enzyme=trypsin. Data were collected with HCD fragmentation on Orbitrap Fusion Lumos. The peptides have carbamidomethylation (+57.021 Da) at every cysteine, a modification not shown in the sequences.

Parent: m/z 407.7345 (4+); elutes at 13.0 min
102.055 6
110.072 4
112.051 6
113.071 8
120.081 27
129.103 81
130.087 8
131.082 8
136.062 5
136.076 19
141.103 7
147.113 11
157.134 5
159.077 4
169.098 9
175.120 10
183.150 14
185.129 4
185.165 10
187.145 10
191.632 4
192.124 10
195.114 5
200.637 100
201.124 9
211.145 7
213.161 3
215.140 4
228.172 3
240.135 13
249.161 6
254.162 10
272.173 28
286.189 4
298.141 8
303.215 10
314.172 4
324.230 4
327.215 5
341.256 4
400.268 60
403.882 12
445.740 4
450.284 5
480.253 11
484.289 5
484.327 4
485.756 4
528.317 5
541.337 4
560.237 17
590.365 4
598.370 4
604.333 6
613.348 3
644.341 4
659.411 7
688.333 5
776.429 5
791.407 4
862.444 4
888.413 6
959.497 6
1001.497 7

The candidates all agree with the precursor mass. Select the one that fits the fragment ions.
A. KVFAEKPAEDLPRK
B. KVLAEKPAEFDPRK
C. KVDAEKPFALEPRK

Candidate B.

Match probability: 99%
Fragment matches: 102.055 (imm. E), 120.081 (imm. F), 129.103 (y1-H2O+), 130.087 (y1-NH3+), 141.103 (internal PA-CO), 147.113 (y1+), 157.134 (internal LA-CO), 169.098 (internal PA), 185.129 (internal LA), 185.165 (internal VL-CO), 192.124 (y3-NH3++), 200.637 (y3++), 211.145 (b2-NH3+), 213.161 (internal VL), 228.172 (b2+), 254.162 (internal PR), 286.189 (y2-NH3+), 298.141 (internal PAE), 303.215 (y2+), 314.172 (internal LAE), 324.230 (b3-NH3+), 341.256 (b3+), 400.268 (y3+), 480.253 (y8++), 541.337 (b5+), 560.237 (internal PAEFD), 644.341 (y11++), 791.407 (y6+), 862.444 (y7+), 959.497 (y8+)